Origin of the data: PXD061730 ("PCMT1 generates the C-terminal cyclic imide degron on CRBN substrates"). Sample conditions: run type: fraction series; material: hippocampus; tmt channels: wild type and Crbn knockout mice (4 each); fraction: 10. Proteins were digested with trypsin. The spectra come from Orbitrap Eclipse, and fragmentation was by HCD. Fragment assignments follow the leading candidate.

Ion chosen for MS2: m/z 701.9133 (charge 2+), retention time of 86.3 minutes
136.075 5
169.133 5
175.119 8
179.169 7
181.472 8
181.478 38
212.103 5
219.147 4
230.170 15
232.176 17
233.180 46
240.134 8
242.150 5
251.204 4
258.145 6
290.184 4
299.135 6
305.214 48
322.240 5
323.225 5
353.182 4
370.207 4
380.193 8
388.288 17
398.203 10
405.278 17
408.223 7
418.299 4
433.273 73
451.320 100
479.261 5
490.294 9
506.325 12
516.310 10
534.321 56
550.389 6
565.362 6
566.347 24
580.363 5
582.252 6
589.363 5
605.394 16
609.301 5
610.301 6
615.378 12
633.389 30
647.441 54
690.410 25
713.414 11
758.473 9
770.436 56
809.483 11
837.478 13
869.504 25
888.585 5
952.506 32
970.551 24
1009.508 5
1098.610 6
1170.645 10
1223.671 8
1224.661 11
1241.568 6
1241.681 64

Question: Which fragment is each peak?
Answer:
451.320,y1 +K[+304.2071]
566.347,y2 +D
713.414,y3 +F
770.436,y4 +G
869.504,y5 +V
970.551,y6 +T
433.273,b1 +[+304.2071]-Q
534.321,b2 +T
633.389,b3 +V
690.410,b4 +G
837.478,b5 +F
952.506,b6 +D
516.310,b2-H2O
615.378,b3-H2O
405.278,a1
506.325,a2
605.394,a3
809.483,a5
240.134,int TVG-H2O
258.145,int TVG
305.214,intact tag

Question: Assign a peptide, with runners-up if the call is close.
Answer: [+304.2071]-QTVGFDK[+304.2071]
P(correct): 99%

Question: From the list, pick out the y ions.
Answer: y1, y2, y3, y4, y5 and y6.

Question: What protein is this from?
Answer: Centrosomal protein of 76 kDa (Cep76, Q0VEJ0, Mus musculus), residues 86 to 92.

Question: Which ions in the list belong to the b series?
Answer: b1, b2, b3, b4, b5 and b6.

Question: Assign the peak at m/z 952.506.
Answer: mz=952.506; ion=b6; description=the first 6 residues (QTVGFD), charge 1+